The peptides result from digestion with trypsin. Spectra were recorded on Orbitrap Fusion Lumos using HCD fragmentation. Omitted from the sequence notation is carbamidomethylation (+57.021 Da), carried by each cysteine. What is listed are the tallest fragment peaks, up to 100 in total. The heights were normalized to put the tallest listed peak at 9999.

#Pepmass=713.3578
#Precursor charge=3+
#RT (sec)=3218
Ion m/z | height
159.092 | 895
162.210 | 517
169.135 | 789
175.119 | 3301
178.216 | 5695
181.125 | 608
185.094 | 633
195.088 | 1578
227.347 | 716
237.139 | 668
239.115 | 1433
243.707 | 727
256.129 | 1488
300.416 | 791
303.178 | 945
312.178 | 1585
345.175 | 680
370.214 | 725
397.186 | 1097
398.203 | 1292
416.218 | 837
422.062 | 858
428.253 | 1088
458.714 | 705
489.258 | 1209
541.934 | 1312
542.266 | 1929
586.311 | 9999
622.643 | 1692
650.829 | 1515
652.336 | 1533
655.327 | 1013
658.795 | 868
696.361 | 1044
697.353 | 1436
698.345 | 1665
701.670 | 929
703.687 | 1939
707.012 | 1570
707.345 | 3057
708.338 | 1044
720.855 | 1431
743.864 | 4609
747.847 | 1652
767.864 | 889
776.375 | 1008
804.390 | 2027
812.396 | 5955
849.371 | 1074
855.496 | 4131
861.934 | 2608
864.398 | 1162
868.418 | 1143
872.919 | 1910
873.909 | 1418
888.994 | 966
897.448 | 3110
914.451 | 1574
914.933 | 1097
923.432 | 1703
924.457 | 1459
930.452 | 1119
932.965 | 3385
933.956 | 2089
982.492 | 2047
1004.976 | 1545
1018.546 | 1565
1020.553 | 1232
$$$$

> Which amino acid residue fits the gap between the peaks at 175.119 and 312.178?
It works out to 137.059, which fits histidine (H) (residue mass 137.059).

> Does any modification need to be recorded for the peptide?
No.

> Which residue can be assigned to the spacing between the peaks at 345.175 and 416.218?
With a residue mass of 71.037, alanine (A) matches the gap of 71.043.

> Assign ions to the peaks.
y1 175.119; y2 312.178; y11(2+) 650.829; y12(2+) 743.864; y13(2+) 812.396; y14(2+) 861.934; y15(2+) 897.448; y16(2+) 932.965; b4 345.175; b5 416.218; b7 652.336; b14(2+) 720.855; b18(2+) 982.492; y16-17(2+) 924.457; b3-18 256.129; b5-18 398.203; prec-18(3+) 707.345; immonium W 159.092

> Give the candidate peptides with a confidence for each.
SSVAAVHWMEGSVVTREHR
Chance of being right: 99%
Competing matches: none

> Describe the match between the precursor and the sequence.
The mass error is +1.3 ppm, as the calculated m/z is 713.3568.

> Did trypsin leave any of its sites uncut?
1, on the C-terminal side of R16.

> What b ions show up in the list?
b4, b5, b7, b14 and b18.